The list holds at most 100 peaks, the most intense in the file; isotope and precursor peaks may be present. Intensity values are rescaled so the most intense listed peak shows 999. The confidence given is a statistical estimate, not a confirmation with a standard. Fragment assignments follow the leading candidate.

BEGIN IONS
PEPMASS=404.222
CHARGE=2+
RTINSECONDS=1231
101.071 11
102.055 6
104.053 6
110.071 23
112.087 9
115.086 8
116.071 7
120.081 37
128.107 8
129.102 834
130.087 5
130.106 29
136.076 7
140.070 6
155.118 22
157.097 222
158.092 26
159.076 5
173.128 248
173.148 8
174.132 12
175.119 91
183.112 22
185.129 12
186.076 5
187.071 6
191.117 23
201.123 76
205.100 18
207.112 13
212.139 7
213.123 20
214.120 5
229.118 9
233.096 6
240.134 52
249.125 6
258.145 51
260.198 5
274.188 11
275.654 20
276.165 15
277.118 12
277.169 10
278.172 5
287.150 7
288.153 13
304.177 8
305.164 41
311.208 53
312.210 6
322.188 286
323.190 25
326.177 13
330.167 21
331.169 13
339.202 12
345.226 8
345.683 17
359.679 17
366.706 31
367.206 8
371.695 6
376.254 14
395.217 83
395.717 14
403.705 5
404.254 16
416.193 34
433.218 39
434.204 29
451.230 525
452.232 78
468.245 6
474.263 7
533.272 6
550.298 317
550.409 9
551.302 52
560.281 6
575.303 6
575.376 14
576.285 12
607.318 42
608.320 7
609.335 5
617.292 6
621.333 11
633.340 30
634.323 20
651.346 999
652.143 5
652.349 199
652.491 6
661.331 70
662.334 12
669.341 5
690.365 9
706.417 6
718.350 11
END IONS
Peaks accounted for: y(5)+ at 651.346; a(2)+ at 129.102; y(3)+ at 451.230; y(4)+ at 550.298; y(2)+ at 322.188; int VT-CO at 173.128; b(2)+ at 157.097; y(5)+ isotope at 652.349; y(1)+ at 175.119; prec-H2O++ at 395.217; y(3)+ isotope at 452.232; int VT at 201.123; b(3)-H2O+ at 240.134; y(4)+ isotope at 551.302; b(3)+ at 258.145; y(2)-NH3+ at 305.164; y(3)-H2O+ at 433.218; imm. F at 120.081; y(6)-H2O++ at 366.706; y(5)-H2O+ at 633.340; y(3)-NH3+ at 434.204; a(2)+ isotope at 130.106; y(1)-NH3+ at 158.092; y(2)+ isotope at 323.190; int VT-H2O at 183.112; int TVE at 330.167; y(5)-NH3+ at 634.323; y(4)++ at 275.654; prec-H2O++ isotope at 395.717; y(5)++ at 326.177; int VT-CO isotope at 174.132; b(4)-H2O+ at 339.202; int EF at 277.118; int VE at 229.118; imm. R-NH3 at 112.087; y(6)-H2O++ isotope at 367.206; y(2)-H2O+ at 304.177; int EF-CO at 249.125; y(4)-NH3+ at 533.272; b(5)-H2O+ at 468.245; imm. E at 102.055
Proposed peptide: GVTVEFR (high, 99%)
Calculated mass: 806.4287 Da
Organism: Akkermansia muciniphila
Measured neutral mass: 806.429 Da

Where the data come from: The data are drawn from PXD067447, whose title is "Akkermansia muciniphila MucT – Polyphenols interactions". The sample was taken from Akkermansia muciniphila ATCC BAA-835. Experimental condition: strain: MucT (ATCC BAA-835); material: cells; medium: basal medium; treatment: vehicle control; time: 21 h. Enzyme used for proteolysis: trypsin. The fragmentation method was HCD, and the measurements were made on Orbitrap Exploris 480.